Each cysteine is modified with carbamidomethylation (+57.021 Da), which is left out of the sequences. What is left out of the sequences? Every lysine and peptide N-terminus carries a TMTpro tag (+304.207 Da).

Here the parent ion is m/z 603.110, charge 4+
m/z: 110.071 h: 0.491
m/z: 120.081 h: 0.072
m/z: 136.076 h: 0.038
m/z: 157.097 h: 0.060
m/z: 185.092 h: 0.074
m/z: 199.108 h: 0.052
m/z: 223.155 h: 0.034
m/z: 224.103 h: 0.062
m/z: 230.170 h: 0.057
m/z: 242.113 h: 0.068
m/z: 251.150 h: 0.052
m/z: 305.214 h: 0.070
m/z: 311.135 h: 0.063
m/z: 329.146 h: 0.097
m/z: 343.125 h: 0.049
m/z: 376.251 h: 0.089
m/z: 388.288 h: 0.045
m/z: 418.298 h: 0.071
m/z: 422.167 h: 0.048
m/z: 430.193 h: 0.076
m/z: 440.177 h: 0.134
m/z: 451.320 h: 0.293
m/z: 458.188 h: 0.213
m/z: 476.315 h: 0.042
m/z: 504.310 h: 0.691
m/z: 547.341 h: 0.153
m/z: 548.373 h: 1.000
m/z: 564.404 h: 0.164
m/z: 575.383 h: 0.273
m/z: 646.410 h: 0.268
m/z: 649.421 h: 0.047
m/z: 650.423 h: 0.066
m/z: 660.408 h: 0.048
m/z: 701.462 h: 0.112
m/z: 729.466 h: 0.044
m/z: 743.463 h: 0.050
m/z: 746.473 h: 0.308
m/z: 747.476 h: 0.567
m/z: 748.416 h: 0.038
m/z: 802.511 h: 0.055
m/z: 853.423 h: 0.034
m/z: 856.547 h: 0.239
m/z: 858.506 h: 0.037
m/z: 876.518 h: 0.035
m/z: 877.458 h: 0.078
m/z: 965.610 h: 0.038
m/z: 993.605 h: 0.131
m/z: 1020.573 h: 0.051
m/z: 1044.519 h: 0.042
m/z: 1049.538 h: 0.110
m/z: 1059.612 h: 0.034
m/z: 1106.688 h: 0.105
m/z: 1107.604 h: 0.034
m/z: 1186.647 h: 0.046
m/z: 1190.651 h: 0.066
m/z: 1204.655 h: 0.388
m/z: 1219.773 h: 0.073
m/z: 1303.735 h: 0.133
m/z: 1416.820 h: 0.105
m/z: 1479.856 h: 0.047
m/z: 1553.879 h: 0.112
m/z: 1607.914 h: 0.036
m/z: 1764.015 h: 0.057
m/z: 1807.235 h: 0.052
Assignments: 451.320 y1 +K, 564.404 y2 +L, 701.462 y3 +H, 802.511 y4 +T, 1059.612 y6 +EQ, 1190.651 y7 +M, 1303.735 y8 +L, 1416.820 y9 +L, 1553.879 y10 +H, 1764.015 y12 +PL, 418.298 b1 +I, 547.341 b2 +E, 646.410 b3 +V, 743.463 b4 +P, 856.547 b5 +L, 993.605 b6 +H, 1106.688 b7 +L, 1219.773 b8 +L, 1479.856 b10 +ME, 1607.914 b11 +Q, 965.610 a6, 110.071 imm. H, 305.214 intact tag
Call: IEVPLHLLMEQTHLK - 0.99
Modified residues: only the fixed ones; Explained intensity: 35%; Bonds covered: 14 of 14; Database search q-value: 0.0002; Protein: Heat shock protein 105 kDa (Hsph1, Q66HA8); Position in protein: 317-331; Observed mass: 2408.411 Da; Residues whose order the peaks leave open: none

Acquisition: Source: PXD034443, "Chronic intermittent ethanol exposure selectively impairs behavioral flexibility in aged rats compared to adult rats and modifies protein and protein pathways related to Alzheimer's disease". Organism of origin: Rattus norvegicus. Sample details: material: hippocampus; time: young adult (8 weeks old at start); tmt mix: ethanol gavage and water gavage rats; fraction: 17. The proteins were cleaved with trypsin. Which instrument? Q Exactive HF.